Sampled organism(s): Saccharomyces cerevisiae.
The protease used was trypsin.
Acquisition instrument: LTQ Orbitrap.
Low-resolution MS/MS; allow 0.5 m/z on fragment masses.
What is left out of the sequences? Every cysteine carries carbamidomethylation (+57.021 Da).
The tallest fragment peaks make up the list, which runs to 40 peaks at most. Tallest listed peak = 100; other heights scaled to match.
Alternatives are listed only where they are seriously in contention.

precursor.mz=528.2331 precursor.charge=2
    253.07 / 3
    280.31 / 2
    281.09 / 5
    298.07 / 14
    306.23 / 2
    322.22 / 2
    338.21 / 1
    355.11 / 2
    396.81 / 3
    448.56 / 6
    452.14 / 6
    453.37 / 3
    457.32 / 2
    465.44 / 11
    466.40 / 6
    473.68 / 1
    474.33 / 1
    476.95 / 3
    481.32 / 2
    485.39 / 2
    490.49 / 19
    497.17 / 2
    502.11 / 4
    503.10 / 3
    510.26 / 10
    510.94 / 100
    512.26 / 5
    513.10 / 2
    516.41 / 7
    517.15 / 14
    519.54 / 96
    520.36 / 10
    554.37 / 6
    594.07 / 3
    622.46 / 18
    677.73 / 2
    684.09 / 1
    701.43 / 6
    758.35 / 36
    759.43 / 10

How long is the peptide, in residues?
A total of 8 residues.

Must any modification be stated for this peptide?
None to report.

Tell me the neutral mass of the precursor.
Take the m/z, subtract 1.00728, multiply what remains by 2, and you get 1054.452 Da.

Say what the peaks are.
y4 (554.37), y5 (701.43), y6 (758.35), b2 (298.07), b4 (502.11), precursor-H2O++ (519.54), y6 13C (759.43)

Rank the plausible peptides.
CHGFTFMR
P(correct): 99%

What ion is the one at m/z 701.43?
The ion at m/z 701.43 is y5, corresponding to the last 5 residues (FTFMR), charge 1+.

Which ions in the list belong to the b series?
b2 and b4.